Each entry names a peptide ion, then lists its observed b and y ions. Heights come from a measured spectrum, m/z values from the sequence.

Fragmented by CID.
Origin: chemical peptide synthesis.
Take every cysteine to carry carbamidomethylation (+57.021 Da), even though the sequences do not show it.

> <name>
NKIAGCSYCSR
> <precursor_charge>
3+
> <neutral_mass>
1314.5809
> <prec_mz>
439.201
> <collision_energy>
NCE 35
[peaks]
175.119 (732) [y1]
211.594 (547) [y3++]
214.137 (136) [b4++]
242.648 (180) [b5++]
243.145 (1628) [b2]
262.151 (1660) [y2]
293.126 (2891) [y4++]
322.663 (4512) [b6++]
336.642 (4258) [y5++]
356.229 (2109) [b3]
366.179 (3582) [b7++]
416.657 (2152) [y6++]
422.182 (10000) [y3]
427.266 (9175) [b4]
445.168 (411) [y7++]
447.711 (1008) [b8++]
480.687 (1415) [y8++]
484.288 (5562) [b5]
527.726 (955) [b9++]
537.229 (5840) [y9++]
571.242 (445) [b10++]
585.245 (5620) [y4]
601.276 (1101) [y10++]
644.318 (2249) [b6]
672.277 (5996) [y5]
731.350 (1615) [b7]
889.329 (66) [y7]
894.414 (208) [b8]

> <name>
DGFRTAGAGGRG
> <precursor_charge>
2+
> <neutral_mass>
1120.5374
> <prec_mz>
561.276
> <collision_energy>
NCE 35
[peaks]
173.056 (11) [b2]
232.140 (3) [y2]
273.143 (1) [y7++]
289.162 (14) [y3]
320.124 (27) [b3]
323.667 (3) [y8++]
346.183 (52) [y4]
353.169 (6) [b7++]
401.718 (37) [y9++]
417.199 (58) [b9++]
417.220 (58) [y5]
474.242 (220) [y6]
475.252 (165) [y10++]
476.225 (174) [b4]
503.762 (10000) [y11++]
523.760 (489) [b11++]
545.279 (158) [y7]
577.273 (14) [b5]
646.327 (325) [y8]
648.310 (59) [b6]
705.331 (37) [b7]
776.369 (101) [b8]
802.428 (11) [y9]
833.390 (53) [b9]
890.411 (48) [b10]
949.496 (3) [y10]
1006.518 (1) [y11]
1046.513 (1) [b11]

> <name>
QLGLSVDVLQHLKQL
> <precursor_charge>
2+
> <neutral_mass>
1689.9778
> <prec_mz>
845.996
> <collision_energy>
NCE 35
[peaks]
242.150 (583) [b2]
260.160 (729) [y2]
299.171 (240) [b3]
388.255 (1837) [y3]
412.255 (417) [b4]
440.274 (75) [y7++]
499.287 (223) [b5]
501.340 (1262) [y4]
547.322 (184) [y9++]
595.830 (304) [b11++]
596.856 (252) [y10++]
598.356 (1486) [b6]
638.398 (2673) [y5]
640.372 (1566) [y11++]
652.372 (563) [b12++]
713.383 (1171) [b7]
716.420 (3008) [b13++]
725.425 (2903) [y13++]
766.457 (2625) [y6]
780.449 (10000) [b14++]
781.967 (534) [y14++]
812.451 (594) [b8]
879.541 (2026) [y7]
925.535 (367) [b9]
978.609 (2235) [y8]
1053.594 (757) [b10]
1093.636 (2671) [y9]
1190.653 (1279) [b11]
1192.705 (1078) [y10]
1279.737 (2490) [y11]
1303.737 (1947) [b12]
1392.821 (256) [y12]
1431.832 (1688) [b13]
1449.842 (743) [y13]
1559.890 (179) [b14]

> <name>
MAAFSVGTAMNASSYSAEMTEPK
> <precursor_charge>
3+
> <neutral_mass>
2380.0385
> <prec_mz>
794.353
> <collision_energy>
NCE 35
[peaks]
244.166 (632) [y2]
274.122 (1401) [b3]
373.208 (750) [y3]
403.192 (519) [y7++]
421.190 (1511) [b4]
474.256 (512) [y4]
508.222 (1493) [b5]
528.239 (431) [y9++]
571.755 (514) [y10++]
605.296 (2035) [y5]
607.291 (4102) [b6]
615.271 (872) [y11++]
650.790 (1172) [y12++]
664.312 (3184) [b7]
707.811 (2083) [y13++]
734.339 (3579) [y6]
765.360 (2301) [b8]
773.332 (6333) [y14++]
805.376 (1361) [y7]
808.850 (814) [y15++]
836.397 (674) [b9]
859.374 (1630) [y16++]
887.885 (10000) [y17++]
892.408 (2064) [y8]
937.419 (3567) [y18++]
980.935 (6685) [y19++]
1054.469 (2935) [y20++]
1055.471 (2083) [y9]
1081.480 (9092) [b11]
1089.988 (2169) [y21++]
1142.503 (790) [y10]
1152.518 (707) [b12]
1229.535 (558) [y11]
1239.550 (135) [b13]
1300.573 (391) [y12]
1326.582 (674) [b14]
1414.615 (140) [y13]
1647.714 (71) [b17]
1717.741 (36) [y16]

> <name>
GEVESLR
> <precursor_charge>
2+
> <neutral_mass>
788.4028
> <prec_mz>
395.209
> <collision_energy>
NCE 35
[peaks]
175.119 (1410) [y1]
187.071 (4792) [b2]
252.642 (81) [y4++]
286.140 (3325) [b3]
288.203 (767) [y2]
302.177 (4680) [y5++]
375.235 (2700) [y3]
415.182 (1238) [b4]
502.214 (182) [b5]
504.278 (6885) [y4]
603.346 (10000) [y5]
615.298 (469) [b6]

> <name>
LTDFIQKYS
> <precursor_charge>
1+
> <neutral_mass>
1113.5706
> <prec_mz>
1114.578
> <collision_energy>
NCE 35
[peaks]
330.166 (62) [b3]
397.208 (230) [y3]
477.234 (651) [b4]
525.267 (562) [y4]
590.318 (933) [b5]
638.351 (219) [y5]
718.377 (1790) [b6]
785.419 (854) [y6]
846.472 (1526) [b7]
900.446 (237) [y7]
1001.494 (85) [y8]
1009.535 (10000) [b8]

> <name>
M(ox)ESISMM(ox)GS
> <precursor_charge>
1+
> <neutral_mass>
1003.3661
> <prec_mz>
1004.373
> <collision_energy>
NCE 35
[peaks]
310.107 (1072) [y3]
364.117 (704) [b3]
441.147 (2566) [y4]
477.201 (1583) [b4]
528.179 (10000) [y5]
564.233 (2908) [b5]
641.263 (3672) [y6]
695.274 (2632) [b6]
728.295 (6299) [y7]
842.309 (7529) [b7]
857.338 (181) [y8]
899.331 (5742) [b8]

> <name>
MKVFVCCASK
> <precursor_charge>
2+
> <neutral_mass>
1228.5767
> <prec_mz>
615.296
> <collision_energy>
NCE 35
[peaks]
234.145 (682) [y2]
260.143 (2219) [b2]
303.178 (16) [b5++]
305.182 (101) [y3]
313.125 (28) [y5++]
359.211 (2908) [b3]
383.193 (41) [b6++]
436.194 (28) [y7++]
463.208 (3) [b7++]
465.213 (417) [y4]
485.728 (213) [y8++]
506.280 (1108) [b4]
542.243 (99) [b9++]
549.775 (2046) [y9++]
605.348 (1909) [b5]
625.243 (2352) [y5]
724.312 (2761) [y6]
765.379 (253) [b6]
871.380 (9302) [y7]
925.409 (220) [b7]
970.448 (10000) [y8]
996.446 (468) [b8]
1083.478 (869) [b9]
1098.543 (300) [y9]

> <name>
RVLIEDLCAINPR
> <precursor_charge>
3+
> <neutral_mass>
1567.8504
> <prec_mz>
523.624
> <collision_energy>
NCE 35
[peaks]
175.119 (260) [y1]
185.134 (161) [b3++]
193.611 (10) [y3++]
241.676 (38) [b4++]
250.153 (406) [y4++]
256.177 (47) [b2]
272.172 (4941) [y2]
285.672 (593) [y5++]
306.197 (134) [b5++]
363.711 (474) [b6++]
365.687 (4375) [y6++]
369.261 (374) [b3]
386.215 (7920) [y3]
420.253 (3428) [b7++]
422.229 (1002) [y7++]
479.742 (785) [y8++]
482.345 (724) [b4]
499.299 (6699) [y4]
500.268 (8799) [b8++]
535.787 (3875) [b9++]
544.264 (199) [y9++]
570.336 (6250) [y5]
592.329 (10000) [b10++]
600.806 (54) [y10++]
611.388 (496) [b5]
649.350 (8486) [b11++]
657.348 (53) [y11++]
697.877 (205) [b12++]
706.882 (44) [y12++]
726.414 (2981) [b6]
730.366 (4431) [y6]
839.499 (2402) [b7]
843.451 (115) [y7]
958.477 (134) [y8]
999.529 (615) [b8]
1070.566 (1161) [b9]
1183.650 (11) [b10]

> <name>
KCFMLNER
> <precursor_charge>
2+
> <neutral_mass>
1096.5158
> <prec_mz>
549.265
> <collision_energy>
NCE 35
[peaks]
175.119 (257) [y1]
266.148 (2) [y4++]
289.133 (629) [b2]
304.162 (145) [y2]
331.668 (6) [y5++]
397.688 (12) [b6++]
405.202 (29) [y6++]
418.204 (760) [y3]
436.201 (188) [b3]
485.218 (1340) [y7++]
531.289 (1445) [y4]
567.242 (138) [b4]
662.329 (1942) [y5]
680.326 (274) [b5]
794.369 (92) [b6]
809.397 (5630) [y6]
923.411 (504) [b7]
969.428 (10000) [y7]

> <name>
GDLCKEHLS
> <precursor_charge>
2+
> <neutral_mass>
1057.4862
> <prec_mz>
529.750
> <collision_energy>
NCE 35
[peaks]
173.056 (42) [b2]
219.134 (522) [y2]
286.140 (300) [b3]
307.169 (6) [y5++]
352.158 (3) [b6++]
356.193 (301) [y3]
387.184 (433) [y6++]
420.687 (3899) [b7++]
443.726 (4705) [y7++]
446.170 (276) [b4]
477.229 (10000) [b8++]
485.235 (444) [y4]
501.240 (280) [y8++]
574.265 (85) [b5]
613.330 (1006) [y5]
703.308 (368) [b6]
773.361 (1097) [y6]
840.367 (2421) [b7]
886.445 (174) [y7]
953.451 (17) [b8]

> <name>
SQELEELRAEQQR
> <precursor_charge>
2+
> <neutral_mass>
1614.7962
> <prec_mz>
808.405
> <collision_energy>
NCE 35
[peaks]
345.140 (1410) [b3]
394.212 (484) [y6++]
431.236 (3347) [y3]
450.754 (5015) [y7++]
458.225 (705) [b4]
493.251 (116) [b8++]
515.275 (4390) [y8++]
528.770 (449) [b9++]
560.279 (1219) [y4]
587.267 (754) [b5]
593.291 (421) [b10++]
631.316 (4651) [y5]
636.339 (10000) [y10++]
657.320 (476) [b11++]
716.310 (1401) [b6]
721.350 (2491) [b12++]
764.889 (3840) [y12++]
787.417 (4163) [y6]
900.501 (2172) [y7]
985.495 (2788) [b8]
1029.544 (899) [y8]
1056.532 (767) [b9]
1158.586 (373) [y9]
1185.575 (6221) [b10]
1271.670 (456) [y10]
1313.633 (1412) [b11]
1400.713 (108) [y11]
1441.692 (5142) [b12]

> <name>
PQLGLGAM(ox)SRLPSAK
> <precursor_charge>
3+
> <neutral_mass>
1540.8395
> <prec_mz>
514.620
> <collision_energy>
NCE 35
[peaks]
147.113 (51) [y1]
218.150 (134) [y2]
226.119 (3708) [b2]
258.163 (26) [y5++]
305.182 (55) [y3]
339.203 (1323) [b3]
379.730 (39) [y7++]
396.224 (145) [b4]
402.235 (339) [y4]
453.247 (109) [y8++]
488.766 (324) [y9++]
509.308 (5015) [b5]
566.330 (54) [b6]
570.813 (905) [b11++]
573.819 (619) [y11++]
602.329 (4443) [y12++]
619.340 (83) [b12++]
637.367 (133) [b7]
658.871 (10000) [y13++]
662.856 (108) [b13++]
698.374 (586) [b14++]
722.901 (2751) [y14++]
758.452 (101) [y7]
784.402 (95) [b8]
905.487 (35) [y8]
976.524 (14) [y9]
1027.535 (27) [b10]
1033.546 (39) [y10]
1140.619 (41) [b11]
1316.735 (7) [y13]